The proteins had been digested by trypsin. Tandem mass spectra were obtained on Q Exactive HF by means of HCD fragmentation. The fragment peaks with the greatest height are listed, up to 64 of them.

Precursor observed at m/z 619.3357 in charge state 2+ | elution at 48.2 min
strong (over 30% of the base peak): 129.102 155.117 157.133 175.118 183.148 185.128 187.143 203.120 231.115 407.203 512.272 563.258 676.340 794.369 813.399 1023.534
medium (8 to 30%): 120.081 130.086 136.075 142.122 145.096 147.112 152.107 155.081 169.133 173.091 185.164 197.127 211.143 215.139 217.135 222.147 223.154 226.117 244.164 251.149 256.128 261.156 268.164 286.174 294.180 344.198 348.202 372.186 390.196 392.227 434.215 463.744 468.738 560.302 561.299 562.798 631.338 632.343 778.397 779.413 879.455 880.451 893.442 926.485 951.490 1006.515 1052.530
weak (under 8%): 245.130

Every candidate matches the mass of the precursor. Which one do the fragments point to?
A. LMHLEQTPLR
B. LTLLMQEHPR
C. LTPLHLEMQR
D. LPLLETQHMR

Option C.

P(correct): 99%
Identified fragments: y1 175.118, a2 187.143, b2-18 197.127, b2 215.139, b3-18 294.180, int(PLH) 348.202, y6^2 407.203, y3 434.215, y7^2 463.744, y8^2 512.272, y9^2 562.798, y4 563.258, y5 676.340, y6 813.399, y7 926.485, y8-17 1006.515, y8 1023.534